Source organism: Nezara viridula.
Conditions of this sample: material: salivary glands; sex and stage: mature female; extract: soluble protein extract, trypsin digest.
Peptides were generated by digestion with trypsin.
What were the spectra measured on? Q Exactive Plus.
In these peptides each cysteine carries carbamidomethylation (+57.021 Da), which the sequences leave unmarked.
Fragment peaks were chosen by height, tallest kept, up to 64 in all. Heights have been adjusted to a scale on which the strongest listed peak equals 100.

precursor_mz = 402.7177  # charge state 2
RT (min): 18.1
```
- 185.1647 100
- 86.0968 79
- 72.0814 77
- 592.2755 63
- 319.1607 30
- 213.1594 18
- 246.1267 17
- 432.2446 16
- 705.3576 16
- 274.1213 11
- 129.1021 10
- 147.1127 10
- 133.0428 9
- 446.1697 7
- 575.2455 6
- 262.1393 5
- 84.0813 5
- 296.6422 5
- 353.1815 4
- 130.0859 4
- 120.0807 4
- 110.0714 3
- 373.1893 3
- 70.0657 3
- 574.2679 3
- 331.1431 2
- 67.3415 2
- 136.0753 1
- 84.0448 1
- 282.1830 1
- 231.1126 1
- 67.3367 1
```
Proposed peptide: VICIGDK
Confidence: 0.99
PTMs: only the fixed ones | Matched intensity: 97% | Bonds covered: 6 of 6 | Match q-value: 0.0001 | Protein match: ATP synthase subunit gamma (NEZAVI_LOCUS5392, A0A9P0EBC3) | Residues: 123-129 | Organism: Nezara viridula | Neutral mass: 803.421 Da | Stretches of unproven order: none
Fragment ions:
147.1127 y1
262.1393 y2
319.1607 y3
432.2446 y4
592.2755 y5
296.6422 y5++
705.3576 y6
353.1815 y6++
213.1594 b2
373.1893 b3
129.1021 y1-H2O
130.0859 y1-NH3
574.2679 y5-H2O
575.2455 y5-NH3
185.1647 a2
246.1267 internal IC-CO
274.1213 internal IC
331.1431 internal CIG
446.1697 internal CIGD
72.0814 immonium V
84.0813 immonium K-NH3
86.0968 immonium L/I
133.0428 immonium C(cam)